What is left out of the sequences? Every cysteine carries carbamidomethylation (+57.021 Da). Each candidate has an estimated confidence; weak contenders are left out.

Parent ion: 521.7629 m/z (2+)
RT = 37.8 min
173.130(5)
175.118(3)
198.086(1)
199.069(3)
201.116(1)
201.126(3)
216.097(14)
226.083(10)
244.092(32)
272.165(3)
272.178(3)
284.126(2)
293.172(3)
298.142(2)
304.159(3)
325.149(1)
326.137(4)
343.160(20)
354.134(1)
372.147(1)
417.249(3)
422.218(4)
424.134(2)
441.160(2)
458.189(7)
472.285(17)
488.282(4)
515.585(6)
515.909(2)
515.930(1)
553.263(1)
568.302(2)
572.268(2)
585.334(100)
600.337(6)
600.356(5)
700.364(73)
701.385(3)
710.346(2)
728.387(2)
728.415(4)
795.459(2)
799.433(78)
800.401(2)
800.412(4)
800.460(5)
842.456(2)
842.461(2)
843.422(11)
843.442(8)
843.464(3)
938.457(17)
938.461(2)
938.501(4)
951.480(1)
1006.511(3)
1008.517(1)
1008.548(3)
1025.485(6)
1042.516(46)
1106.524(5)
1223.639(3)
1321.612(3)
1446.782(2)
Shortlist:
* NEVDPALER, probability 99%
Modifications: none; Chemical formula: C43H71N13O17; Theoretical neutral mass: 1041.5091 Da; Mass error: +2.1 ppm; Share of listed intensity explained: 70%; Bond coverage: 7 of 8; Source protein: IST1 homolog (D915_006997, A0A4E0RWL4); Position in protein: 92-100
Identified fragments:
173.130(5) unassigned
175.118(3) y1
198.086(1) unassigned
199.069(3) unassigned
201.116(1) unassigned
201.126(3) unassigned
216.097(14) a2
226.083(10) b2-H2O
244.092(32) b2
272.165(3) unassigned
272.178(3) unassigned
284.126(2) DPA internal
293.172(3) y5++
298.142(2) unassigned
304.159(3) y2
325.149(1) b3-H2O
326.137(4) b3-NH3
343.160(20) b3
354.134(1) unassigned
372.147(1) unassigned
417.249(3) y3
422.218(4) unassigned
424.134(2) unassigned
441.160(2) b4-NH3
458.189(7) b4
472.285(17) unassigned
488.282(4) y4
515.585(6) unassigned
515.909(2) unassigned
515.930(1) unassigned
553.263(1) unassigned
568.302(2) y5-NH3
572.268(2) unassigned
585.334(100) y5
600.337(6) unassigned
600.356(5) unassigned
700.364(73) y6
701.385(3) unassigned
710.346(2) unassigned
728.387(2) unassigned
728.415(4) unassigned
795.459(2) unassigned
799.433(78) y7
800.401(2) unassigned
800.412(4) unassigned
800.460(5) unassigned
842.456(2) unassigned
842.461(2) unassigned
843.422(11) unassigned
843.442(8) unassigned
843.464(3) unassigned
938.457(17) unassigned
938.461(2) unassigned
938.501(4) unassigned
951.480(1) unassigned
1006.511(3) unassigned
1008.517(1) unassigned
1008.548(3) unassigned
1025.485(6) unassigned
1042.516(46) prec
1106.524(5) unassigned
1223.639(3) unassigned
1321.612(3) unassigned
1446.782(2) unassigned

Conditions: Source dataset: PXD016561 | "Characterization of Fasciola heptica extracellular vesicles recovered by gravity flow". Organism(s): Fasciola hepatica. Extracellular vesicles from 5 h adult worm excretory-secretory culture, concentrated by gravity flow dialysis (1000 kDa) and 0.2 µm filtered; in-solution trypsin digestion, C18 stage tip, nanoLC-ESI-MS/MS on Orbitrap Fusion, Mascot/Scaffold search. Sample details: material: extracellular vesicles from excretory-secretory products; time: adult stage, 5 h culture; extract: gravity flow dialysis isolation. Peptides were produced with trypsin as the protease.